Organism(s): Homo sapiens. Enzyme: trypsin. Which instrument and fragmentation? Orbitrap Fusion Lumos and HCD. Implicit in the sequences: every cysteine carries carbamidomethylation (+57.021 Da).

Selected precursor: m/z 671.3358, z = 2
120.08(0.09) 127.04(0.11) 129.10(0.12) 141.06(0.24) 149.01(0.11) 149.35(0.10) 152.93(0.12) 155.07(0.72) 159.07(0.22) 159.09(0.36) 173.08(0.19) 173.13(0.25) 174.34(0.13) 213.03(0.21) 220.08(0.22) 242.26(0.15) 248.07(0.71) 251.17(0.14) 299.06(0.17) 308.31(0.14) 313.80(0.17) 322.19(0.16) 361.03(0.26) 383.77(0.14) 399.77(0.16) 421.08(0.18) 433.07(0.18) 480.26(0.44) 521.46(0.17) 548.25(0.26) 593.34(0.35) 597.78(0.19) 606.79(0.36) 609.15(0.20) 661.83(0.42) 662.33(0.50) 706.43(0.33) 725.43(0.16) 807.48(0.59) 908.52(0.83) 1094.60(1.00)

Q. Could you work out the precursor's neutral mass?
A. 1340.657 Da; that is (m/z − 1.00728) times 2.

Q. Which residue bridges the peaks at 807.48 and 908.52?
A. Gap of 101.04 observed, consistent with residue mass 101.05 for threonine (T).

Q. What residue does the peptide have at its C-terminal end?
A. R, that is, arginine.

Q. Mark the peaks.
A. {"y2": 322.19, "y4": 480.26, "y5": 593.34, "y6": 706.43, "y7": 807.48, "y8": 908.52, "y9": 1094.60, "b2": 248.07, "a2": 220.08, "precursor-H2O^2+": 662.33, "Imm-F": 120.08, "Imm-W": 159.09}

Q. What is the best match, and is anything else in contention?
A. SCWTTLISAFR
Match probability: 99%

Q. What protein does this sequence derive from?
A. Ubiquitin carboxyl-terminal hydrolase 34 (USP34, Q70CQ2), residues 2940 to 2950.

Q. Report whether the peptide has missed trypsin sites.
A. Zero.